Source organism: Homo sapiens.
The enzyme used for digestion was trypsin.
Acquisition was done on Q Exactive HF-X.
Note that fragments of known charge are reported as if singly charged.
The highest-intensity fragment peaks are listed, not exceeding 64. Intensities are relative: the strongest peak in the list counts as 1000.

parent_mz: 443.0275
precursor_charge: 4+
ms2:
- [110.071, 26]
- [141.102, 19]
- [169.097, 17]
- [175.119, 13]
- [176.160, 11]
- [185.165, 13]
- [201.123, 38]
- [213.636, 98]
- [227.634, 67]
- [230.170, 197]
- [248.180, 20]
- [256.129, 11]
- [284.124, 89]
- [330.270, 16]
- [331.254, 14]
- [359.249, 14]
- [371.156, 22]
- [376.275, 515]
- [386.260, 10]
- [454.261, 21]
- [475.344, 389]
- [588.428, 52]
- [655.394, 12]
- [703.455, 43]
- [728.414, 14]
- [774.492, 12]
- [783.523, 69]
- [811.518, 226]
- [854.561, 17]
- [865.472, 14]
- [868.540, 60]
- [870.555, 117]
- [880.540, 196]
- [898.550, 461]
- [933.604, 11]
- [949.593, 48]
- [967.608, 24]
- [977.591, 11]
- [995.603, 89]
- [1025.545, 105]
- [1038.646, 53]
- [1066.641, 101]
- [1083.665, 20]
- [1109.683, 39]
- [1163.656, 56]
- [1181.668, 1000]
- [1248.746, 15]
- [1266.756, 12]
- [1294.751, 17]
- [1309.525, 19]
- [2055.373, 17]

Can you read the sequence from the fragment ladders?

For the precursor at m/z 443.0275 in charge state 4+, the neutral mass is 1768.081 Da.

y ions read from the C-terminal end; the starting point is water plus a proton (19.018):
y1 376.275: +357.257 = K(+229.16)
y2 475.344: +99.069 = V
y3 588.428: +113.084 = L/I
y4 703.455: +115.027 = D
y5 774.492: +71.037 = A
The gap from the last y ion to the whole peptide (MH+) is 994.60, which corresponds to residues not identified by this step

From a start of one proton (1.007), the b ions read from the N-terminal end:
b2 454.261: +453.254 = tentatively H + S, after taking off the terminal +229.16, order unknown
b3 811.518: +357.257 = K(+229.16)
b4 898.550: +87.032 = S
b5 995.603: +97.053 = P
b6 1066.641: +71.038 = A
b7 1181.668: +115.027 = D
b8 1294.751: +113.083 = L/I
Between the last b ion and the whole peptide (MH+ - H2O): 456.33 = tentatively K(+229.16) + V, order unknown

Result: <gap 453.254>K(tmt)SPADLVK(tmt), incomplete where a mass is shown. Mass does not tell L from I, so L stands for either.

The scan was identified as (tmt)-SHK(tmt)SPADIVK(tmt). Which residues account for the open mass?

(tmt)-SH accounts for the 453.254 gap (calc. 453.254).
Its calculated mass is 1768.082 Da, and the precursor gives 1768.081.

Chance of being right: 99%
Assignments: y1 (376.275); y2 (475.344); y3 (588.428); y4 (703.455); y5 (774.492); b2 (454.261); b2++ (227.634); b3 (811.518); b4 (898.550); b5 (995.603); b6 (1066.641); b7 (1181.668); b8 (1294.751); y1-NH3 (359.249); b4-H2O (880.540); b5-H2O (977.591); b7-H2O (1163.656); a3 (783.523); a4 (870.555); a5 (967.608); a6 (1038.646); a8 (1266.756); int. PA-CO (141.102); int. PA (169.097); int. SPA (256.129); int. PAD (284.124); int. SPAD (371.156); immonium H (110.071); tag ion (230.170)